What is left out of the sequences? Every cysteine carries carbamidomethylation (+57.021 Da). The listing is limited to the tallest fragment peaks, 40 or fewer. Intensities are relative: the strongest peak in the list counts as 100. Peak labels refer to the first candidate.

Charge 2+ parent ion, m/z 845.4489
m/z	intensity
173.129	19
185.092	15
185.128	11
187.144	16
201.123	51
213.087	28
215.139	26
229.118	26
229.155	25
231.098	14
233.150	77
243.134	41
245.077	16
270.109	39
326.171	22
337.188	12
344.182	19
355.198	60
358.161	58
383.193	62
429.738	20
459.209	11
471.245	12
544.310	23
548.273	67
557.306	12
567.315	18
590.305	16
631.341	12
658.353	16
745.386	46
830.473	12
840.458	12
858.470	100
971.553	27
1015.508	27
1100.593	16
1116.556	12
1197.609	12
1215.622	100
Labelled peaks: 233.150 y2 +TL | 590.305 y5 +DLE | 201.123 b2 +VT | 544.310 b5 +TKN | 631.341 b6 +S | 745.386 b7 +N | 858.470 b8 +I | 429.738 b8++ | 971.553 b9 +L | 1100.593 b10 +E | 1215.622 b11 +D | 215.139 y2-H2O | 344.182 y3-H2O | 840.458 b8-H2O | 1197.609 b11-H2O | 173.129 a2 | 830.473 a8 | 213.087 internal ET-H2O | 229.118 internal DL | 231.098 internal ET | 243.134 internal LE | 245.077 internal ED | 358.161 internal LED | 459.209 internal DLET | 471.245 internal ILED
Hits:
- VTTKNSNILEDLETL: 0.99
Elemental formula: C72H124N18O28 | Calculated monoisotopic mass: 1688.8832 Da | Error: +0.0 ppm | Matched intensity: 66% | Taxon: Caenorhabditis elegans | Order not fixed by the main ion series: V1-T2, T3-N5, L12-E13, T14-L15

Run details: Species: Caenorhabditis elegans. Conditions of this sample: strain: syp-4::ha(ie29); gfp::cosa-1(meIs8); genotype: HA-tagged SYP-4, GFP-tagged COSA-1; material: meiotic nuclei from germline; time: young adult (48 hours after L1); medium: peptone-enriched nematode growth medium with E. coli OP50; treatment: bait: anti-HA antibody (SYP-4::HA); extract: anti-HA immunoprecipitation, in-gel digestion. The sample was digested using chymotrypsin.